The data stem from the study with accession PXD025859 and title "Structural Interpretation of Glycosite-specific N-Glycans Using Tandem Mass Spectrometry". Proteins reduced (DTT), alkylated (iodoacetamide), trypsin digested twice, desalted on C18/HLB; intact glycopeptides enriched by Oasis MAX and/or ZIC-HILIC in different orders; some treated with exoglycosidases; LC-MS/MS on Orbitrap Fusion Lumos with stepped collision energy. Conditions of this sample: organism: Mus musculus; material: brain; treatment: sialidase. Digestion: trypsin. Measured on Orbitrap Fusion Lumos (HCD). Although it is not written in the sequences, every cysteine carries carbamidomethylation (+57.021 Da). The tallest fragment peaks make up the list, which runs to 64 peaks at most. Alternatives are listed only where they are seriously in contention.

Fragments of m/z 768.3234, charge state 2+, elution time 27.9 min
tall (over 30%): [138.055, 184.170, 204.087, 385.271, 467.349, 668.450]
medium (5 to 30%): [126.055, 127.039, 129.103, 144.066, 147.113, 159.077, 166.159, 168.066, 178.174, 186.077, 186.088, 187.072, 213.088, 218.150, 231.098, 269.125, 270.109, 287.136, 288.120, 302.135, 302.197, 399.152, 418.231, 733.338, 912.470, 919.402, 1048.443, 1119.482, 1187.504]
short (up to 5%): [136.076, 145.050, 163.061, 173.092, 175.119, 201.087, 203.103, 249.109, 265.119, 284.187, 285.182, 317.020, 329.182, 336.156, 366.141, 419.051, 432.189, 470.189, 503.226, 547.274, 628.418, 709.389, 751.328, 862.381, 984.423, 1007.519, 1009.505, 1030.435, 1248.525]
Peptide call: GETEAEGEGEEAEAK
Estimated confidence: confident
Elemental formula: C60H94N16O31
Precursor error: +3.4 ppm
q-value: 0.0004
Source protein: Neurofilament medium polypeptide (Nefm, P08553)
Location: 563-577
Organism: Mus musculus
Peptide ends: one end was not made by the enzyme
Order not shown by the fragments: G1-E2, G9-E10, A12-E13
Peak identities: 919.402 y9, 1119.482 y11, 187.072 b2, 1048.443 y10, 733.338 y7, 129.103 y1-18, 270.109 b3-18, 288.120 b3, 159.077 a2, 418.231 y4, 218.150 y2, 399.152 b4-18, 147.113 y1, 547.274 y5, 470.189 b5-18, 1030.435 y10-18, 1248.525 y12, 862.381 y8, 329.182 y3-18